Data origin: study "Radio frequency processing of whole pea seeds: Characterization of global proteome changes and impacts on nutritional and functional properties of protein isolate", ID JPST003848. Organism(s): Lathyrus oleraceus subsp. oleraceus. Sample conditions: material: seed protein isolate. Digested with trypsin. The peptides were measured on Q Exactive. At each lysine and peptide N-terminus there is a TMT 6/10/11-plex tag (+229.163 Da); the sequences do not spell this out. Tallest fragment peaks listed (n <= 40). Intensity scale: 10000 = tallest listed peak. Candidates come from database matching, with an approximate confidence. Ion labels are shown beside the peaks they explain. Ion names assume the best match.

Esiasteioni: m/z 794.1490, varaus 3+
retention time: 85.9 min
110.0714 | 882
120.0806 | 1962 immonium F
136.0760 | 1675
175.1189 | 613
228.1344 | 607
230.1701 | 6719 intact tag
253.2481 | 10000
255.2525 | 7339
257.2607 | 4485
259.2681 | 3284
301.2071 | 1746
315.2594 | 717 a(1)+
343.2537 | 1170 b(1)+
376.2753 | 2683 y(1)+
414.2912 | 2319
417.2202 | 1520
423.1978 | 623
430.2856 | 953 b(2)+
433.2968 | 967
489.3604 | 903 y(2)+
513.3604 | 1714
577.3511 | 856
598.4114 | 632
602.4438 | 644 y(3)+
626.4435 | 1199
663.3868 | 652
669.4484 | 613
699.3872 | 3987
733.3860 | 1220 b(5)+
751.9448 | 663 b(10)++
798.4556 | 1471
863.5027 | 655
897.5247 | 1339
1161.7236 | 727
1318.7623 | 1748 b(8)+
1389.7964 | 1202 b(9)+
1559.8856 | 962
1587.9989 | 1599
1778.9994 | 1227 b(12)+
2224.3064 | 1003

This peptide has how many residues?
Its length is 15 residues.

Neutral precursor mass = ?
By the relation M = (m/z − 1.00728) × 3, M is 2379.425 Da.

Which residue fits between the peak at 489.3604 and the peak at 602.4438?
Peak-to-peak difference 113.0834; matches leucine or isoleucine (L/I), residue mass 113.0841.

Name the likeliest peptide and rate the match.
1) ISTSDKVEALFELIK, probability 99%

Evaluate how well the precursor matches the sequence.
Since the calculated m/z is 794.1484, the error works out to +0.8 ppm.

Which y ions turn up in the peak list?
y1, y2 and y3.